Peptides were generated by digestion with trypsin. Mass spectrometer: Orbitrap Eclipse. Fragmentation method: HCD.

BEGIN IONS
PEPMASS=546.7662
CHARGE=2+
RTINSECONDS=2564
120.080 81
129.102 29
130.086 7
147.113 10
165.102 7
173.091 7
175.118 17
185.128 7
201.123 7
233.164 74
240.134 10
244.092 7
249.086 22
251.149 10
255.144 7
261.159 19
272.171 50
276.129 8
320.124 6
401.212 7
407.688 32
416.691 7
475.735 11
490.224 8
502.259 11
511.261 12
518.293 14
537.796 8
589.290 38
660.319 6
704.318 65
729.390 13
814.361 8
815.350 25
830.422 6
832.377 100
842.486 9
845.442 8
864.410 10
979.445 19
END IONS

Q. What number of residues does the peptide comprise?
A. The peptide is 9 residues long.

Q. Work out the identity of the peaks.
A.
  175.118 y1
  272.171 y2
  401.212 y3
  502.259 y4
  589.290 y5
  704.318 y6
  832.377 y7
  416.691 y7++
  979.445 y8
  490.224 y8++
  261.159 b2
  255.144 y2-NH3
  814.361 y7-H2O
  815.350 y7-NH3
  407.688 y7-H2O++
  233.164 a2
  244.092 int QD
  120.080 immonium F

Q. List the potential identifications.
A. LFQDSTEPR
Match confidence: 99%

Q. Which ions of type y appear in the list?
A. y1, y2, y3, y4, y5, y6, y7 and y8.

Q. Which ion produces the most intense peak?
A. Ion y7 is the peak at m/z 832.377: the last 7 residues (QDSTEPR), charge 1+.

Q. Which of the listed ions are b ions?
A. b2.

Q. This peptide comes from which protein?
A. 182 kDa tankyrase-1-binding protein (Tnks1bp1, A0A9J7JM77), residues 1578 to 1586; number of other genes with the same peptide: 1.